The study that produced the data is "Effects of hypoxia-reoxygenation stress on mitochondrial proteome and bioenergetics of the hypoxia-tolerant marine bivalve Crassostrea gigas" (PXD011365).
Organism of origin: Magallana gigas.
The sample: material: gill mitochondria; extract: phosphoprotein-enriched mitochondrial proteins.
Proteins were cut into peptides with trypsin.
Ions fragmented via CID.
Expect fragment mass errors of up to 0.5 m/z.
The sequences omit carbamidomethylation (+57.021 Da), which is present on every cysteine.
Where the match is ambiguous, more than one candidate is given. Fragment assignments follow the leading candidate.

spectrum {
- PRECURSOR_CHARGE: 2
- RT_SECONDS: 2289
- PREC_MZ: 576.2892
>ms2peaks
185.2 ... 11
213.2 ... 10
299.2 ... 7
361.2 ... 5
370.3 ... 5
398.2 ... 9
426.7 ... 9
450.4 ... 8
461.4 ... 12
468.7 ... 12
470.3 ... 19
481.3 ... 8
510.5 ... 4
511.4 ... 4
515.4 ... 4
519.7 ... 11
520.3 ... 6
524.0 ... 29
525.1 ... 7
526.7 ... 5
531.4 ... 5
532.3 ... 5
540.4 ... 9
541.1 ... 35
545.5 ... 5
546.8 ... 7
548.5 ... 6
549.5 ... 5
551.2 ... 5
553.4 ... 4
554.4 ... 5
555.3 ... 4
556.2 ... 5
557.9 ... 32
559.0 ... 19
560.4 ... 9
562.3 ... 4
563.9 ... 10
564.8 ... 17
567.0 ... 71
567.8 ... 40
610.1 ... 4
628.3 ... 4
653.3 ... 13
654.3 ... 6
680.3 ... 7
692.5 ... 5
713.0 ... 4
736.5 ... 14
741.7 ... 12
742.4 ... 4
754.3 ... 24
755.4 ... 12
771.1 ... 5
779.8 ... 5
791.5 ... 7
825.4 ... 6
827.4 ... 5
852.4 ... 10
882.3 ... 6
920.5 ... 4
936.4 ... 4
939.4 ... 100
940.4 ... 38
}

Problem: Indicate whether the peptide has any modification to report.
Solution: No modifications to list.

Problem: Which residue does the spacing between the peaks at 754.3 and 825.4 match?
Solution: The spacing comes out at 71.1. That corresponds to alanine (A), residue mass 71.0.

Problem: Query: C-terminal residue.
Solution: Arginine, i.e. R.

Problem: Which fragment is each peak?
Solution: 361.2 (y3+ +EGR), 653.3 (y5+ +EY), 754.3 (y6+ +T), 825.4 (y7+ +A), 882.3 (y8+ +G), 939.4 (y9+ +G), 470.3 (y9++), 519.7 (y10++ +V), 213.2 (b2+ +LV), 398.2 (b5+ +GGA), 628.3 (b7+ +TE), 791.5 (b8+ +Y), 920.5 (b9+ +E), 461.4 (y9-H2O++), 481.3 (b6-H2O+), 185.2 (a2+), 299.2 (a4+), 567.0 (p-H2O++), 654.3 (y5+ M+1), 755.4 (y6+ M+1), 940.4 (y9+ M+1)

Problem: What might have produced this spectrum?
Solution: LVGGATEYEGR
Confidence: almost certain, 99%
Next best: none close

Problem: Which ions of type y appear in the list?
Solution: y3, y5, y6, y7, y8, y9 and y10.

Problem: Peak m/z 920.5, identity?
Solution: The peak at m/z 920.5 comes from b9+, that is, the first 9 residues (LVGGATEYE), charge 1+.